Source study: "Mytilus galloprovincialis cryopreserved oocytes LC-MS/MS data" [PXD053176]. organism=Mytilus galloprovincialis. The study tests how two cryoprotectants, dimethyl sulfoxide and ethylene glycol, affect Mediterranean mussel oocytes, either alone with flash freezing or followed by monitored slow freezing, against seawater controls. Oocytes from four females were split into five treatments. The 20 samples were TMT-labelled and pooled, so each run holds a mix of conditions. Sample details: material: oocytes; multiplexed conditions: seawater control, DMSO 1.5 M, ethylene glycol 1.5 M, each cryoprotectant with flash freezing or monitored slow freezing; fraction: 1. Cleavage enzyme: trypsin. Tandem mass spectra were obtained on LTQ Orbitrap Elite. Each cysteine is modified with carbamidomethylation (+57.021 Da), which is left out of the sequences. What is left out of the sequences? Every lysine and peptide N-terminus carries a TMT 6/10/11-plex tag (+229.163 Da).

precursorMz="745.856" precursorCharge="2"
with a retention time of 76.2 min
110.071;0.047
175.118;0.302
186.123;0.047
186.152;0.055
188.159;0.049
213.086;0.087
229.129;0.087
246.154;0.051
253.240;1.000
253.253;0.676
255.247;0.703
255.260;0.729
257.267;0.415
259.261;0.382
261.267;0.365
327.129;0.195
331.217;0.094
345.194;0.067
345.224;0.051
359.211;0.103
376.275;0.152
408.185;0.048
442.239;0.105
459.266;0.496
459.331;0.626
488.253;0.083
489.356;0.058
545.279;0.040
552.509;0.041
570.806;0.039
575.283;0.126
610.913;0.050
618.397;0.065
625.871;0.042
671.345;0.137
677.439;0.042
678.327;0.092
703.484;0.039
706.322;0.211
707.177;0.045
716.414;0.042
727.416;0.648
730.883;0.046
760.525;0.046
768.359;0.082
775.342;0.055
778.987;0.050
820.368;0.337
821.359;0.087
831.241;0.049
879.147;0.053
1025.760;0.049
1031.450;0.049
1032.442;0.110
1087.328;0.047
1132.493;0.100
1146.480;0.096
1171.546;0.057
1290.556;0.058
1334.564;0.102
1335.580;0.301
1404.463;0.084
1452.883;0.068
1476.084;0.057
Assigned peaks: 175.118 = y1, 246.154 = y2, 345.224 = y3, 459.266 = y4, 671.345 = y6, 1132.493 = y10, 359.211 = b1, 488.253 = b2, 575.283 = b3, 706.322 = b4, 820.368 = b5, 1032.442 = b7, 1146.480 = b8, 229.129 = y2-NH3, 442.239 = y4-NH3, 768.359 = y7-NH3, 331.217 = a1, 678.327 = a4, 327.129 = internal-NPD
Peptide matches:
1. EESMNPDNVAR [firm, 99%]
Chemical formula: C57[13C]4H100N17[15N]O23S; Calculated monoisotopic mass: 1489.7034 Da; Backbone bonds with an ion: 9 of 10; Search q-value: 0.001; Protein's organism: Mytilus galloprovincialis; Residues the ladder does not order: P6-D7